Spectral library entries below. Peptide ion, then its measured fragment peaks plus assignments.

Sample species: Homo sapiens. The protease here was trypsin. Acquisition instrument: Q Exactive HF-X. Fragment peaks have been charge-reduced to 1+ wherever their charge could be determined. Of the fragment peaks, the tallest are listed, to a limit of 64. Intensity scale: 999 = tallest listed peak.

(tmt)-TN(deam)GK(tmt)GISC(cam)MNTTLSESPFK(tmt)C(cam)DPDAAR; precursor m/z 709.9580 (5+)
102.06	60	immonium E
104.05	61	immonium M
110.07	158	?
120.08	65	immonium F
133.04	53	immonium C(cam)
136.08	59	?
170.09	36	?
171.08	45	?
173.15	35	?
175.12	191	y1
185.09	61	internal SP
198.09	48	internal NT-H2O
216.10	36	internal NT
217.08	44	internal SE
230.17	385	tag ion
248.18	61	?
284.12	37	internal PDA
317.19	256	y3
376.28	59	?
446.25	97	b2
529.27	642	y5
677.36	39	?
704.43	34	?
860.53	49	b4
877.45	97	internal PFK(tmt)C(cam)D
917.55	232	b5
964.48	41	?
1002.64	152	a6
1030.63	288	b6
1099.65	99	b7-H2O
1117.51	35	?
1117.67	205	b7
1180.55	76	?
1186.69	92	?
1249.70	216	a8
1259.68	55	b8-H2O
1277.70	395	b8
1308.66	36	y9
1336.80	55	?
1355.71	248	?
1380.74	107	a9
1405.71	180	y10
1408.74	267	b9
1425.76	49	?
1492.75	149	y11
1522.78	267	b10
1605.81	81	b11-H2O
1621.79	75	y12
1624.83	38	?
1679.87	40	?
1689.84	94	?
1706.87	123	b12-H2O
1708.82	286	y13
1724.88	42	b12
1821.91	125	y14
1841.21	44	?
1923.96	54	?
1972.15	220	?
2010.30	43	?
2128.27	999	?
2180.41	47	?
2390.53	53	?
2418.51	62	?
2587.62	92	?
Probability correct: 98%

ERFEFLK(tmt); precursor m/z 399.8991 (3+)
102.06	57	a1
103.05	20	?
110.07	76	?
120.08	834	immonium F
136.08	20	?
173.15	22	?
175.12	19	?
176.16	15	?
186.15	11	?
188.16	10	?
226.12	10	?
230.17	327	tag ion
231.11	14	?
233.17	18	?
248.18	31	?
249.12	18	internal FE-CO
251.11	43	?
268.14	80	b2-H2O
269.13	155	b2-NH3
277.12	26	internal FE
286.15	134	b2
301.21	48	?
301.24	229	?
328.26	59	?
329.24	701	?
331.25	41	?
343.25	12	?
356.29	25	?
359.25	23	y1-NH3
372.28	170	?
376.28	999	y1
387.21	30	?
398.18	20	?
405.23	60	a3
415.21	70	b3-H2O
416.19	29	b3-NH3
432.24	16	?
433.22	80	b3
489.36	256	y2
509.34	10	?
510.34	31	?
516.26	51	?
534.27	259	a4
537.34	20	?
538.34	57	?
544.25	59	b4-H2O
562.26	462	b4
636.43	17	y3
663.33	47	?
681.34	184	a5
691.32	17	b5-H2O
709.33	102	b5
Probability correct: 99%